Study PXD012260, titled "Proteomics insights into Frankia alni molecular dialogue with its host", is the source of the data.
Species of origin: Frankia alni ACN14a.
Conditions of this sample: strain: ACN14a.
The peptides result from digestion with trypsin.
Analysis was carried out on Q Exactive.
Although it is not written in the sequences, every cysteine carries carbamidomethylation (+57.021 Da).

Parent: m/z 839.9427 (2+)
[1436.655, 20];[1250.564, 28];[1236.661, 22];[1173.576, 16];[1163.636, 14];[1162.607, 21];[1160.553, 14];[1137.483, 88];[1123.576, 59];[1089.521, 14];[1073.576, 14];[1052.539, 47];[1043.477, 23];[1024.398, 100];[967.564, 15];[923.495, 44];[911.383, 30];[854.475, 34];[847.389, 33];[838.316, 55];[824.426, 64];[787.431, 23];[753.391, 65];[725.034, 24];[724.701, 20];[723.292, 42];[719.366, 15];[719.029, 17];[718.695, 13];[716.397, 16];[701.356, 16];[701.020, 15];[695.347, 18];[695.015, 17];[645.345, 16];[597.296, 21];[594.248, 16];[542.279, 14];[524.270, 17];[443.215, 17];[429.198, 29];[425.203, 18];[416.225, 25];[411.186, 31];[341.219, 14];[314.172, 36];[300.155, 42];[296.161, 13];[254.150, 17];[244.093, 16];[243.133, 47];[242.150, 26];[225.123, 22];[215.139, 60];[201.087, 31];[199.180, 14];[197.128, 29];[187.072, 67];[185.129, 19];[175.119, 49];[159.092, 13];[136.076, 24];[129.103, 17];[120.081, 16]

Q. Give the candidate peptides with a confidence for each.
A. ELAELAEVAGVATSYR [0.90]

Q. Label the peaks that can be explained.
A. imm Y = 136.076, y1 = 175.119, a2 = 215.139, b2-H2O = 225.123, b2 = 243.133, b3-H2O = 296.161, int(AEV) = 300.155, b3 = 314.172, b4-H2O = 425.203, b4 = 443.215, y5 = 597.296, y7 = 753.391, y8 = 824.426, y9 = 923.495, y10 = 1052.539, y11 = 1123.576, y12 = 1236.661

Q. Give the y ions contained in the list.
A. y1, y5, y7, y8, y9, y10, y11 and y12.

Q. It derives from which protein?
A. 4-alpha-glucanotransferase (malQ, Q0RPM8), residues 31 to 46.